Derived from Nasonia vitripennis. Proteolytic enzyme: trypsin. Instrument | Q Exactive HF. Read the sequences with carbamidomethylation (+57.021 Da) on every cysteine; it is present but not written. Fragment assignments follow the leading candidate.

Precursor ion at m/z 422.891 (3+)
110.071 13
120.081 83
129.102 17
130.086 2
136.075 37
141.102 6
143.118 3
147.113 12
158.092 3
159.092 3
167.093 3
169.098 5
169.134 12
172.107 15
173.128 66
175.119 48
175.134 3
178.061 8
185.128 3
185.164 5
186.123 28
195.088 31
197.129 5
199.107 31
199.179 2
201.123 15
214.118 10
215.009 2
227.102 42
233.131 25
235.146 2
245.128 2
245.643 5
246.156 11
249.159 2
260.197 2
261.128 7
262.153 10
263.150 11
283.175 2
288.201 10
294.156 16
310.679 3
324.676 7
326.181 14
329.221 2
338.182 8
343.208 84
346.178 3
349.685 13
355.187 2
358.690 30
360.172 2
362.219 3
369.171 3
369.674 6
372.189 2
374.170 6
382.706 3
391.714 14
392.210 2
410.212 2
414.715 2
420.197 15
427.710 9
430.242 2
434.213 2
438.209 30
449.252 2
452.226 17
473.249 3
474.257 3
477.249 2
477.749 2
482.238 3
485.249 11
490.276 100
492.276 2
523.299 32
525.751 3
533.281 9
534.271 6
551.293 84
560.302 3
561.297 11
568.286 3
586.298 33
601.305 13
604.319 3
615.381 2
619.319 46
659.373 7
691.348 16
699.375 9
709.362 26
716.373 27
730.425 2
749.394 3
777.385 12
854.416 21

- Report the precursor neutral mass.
  1265.651 Da, i.e. (m/z − 1.00728) × 3.

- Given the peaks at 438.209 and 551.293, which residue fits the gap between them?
  The peaks are 113.084 apart, matching leucine or isoleucine (L/I) with residue mass 113.084.

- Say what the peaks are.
  175.119 (y1 +R); 246.156 (y2 +A); 343.208 (y3 +P); 172.107 (y3 2+); 490.276 (y4 +F); 245.643 (y4 2+); 619.319 (y5 +E); 716.373 (y6 +P); 358.690 (y6 2+); 195.088 (b2 +GH); 294.156 (b3 +V); 438.209 (b5 +SG); 551.293 (b6 +L); 324.676 (b7 2+ +P); 777.385 (b8 +E); 158.092 (y1-NH3); 326.181 (y3-NH3); 473.249 (y4-NH3); 601.305 (y5-H2O); 349.685 (y6-H2O 2+); 420.197 (b5-H2O); 533.281 (b6-H2O); 167.093 (a2); 410.212 (a5); 523.299 (a6); 749.394 (a8); 141.102 (int PA-CO); 169.098 (int PA); 199.107 (int PE-CO); 227.102 (int PE); 245.128 (int FP); 374.170 (int PEF); 110.071 (immonium H); 120.081 (immonium F)

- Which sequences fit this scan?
  GHVSGLPEFPAR
Estimated confidence: 99%

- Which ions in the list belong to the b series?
  b2, b3, b5, b6, b7 and b8.

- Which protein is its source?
  Uncharacterized protein (A0A7M7Q3P4), residues 895 to 906.

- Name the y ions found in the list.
  y1, y2, y3, y4, y5 and y6.

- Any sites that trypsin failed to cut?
  There are none.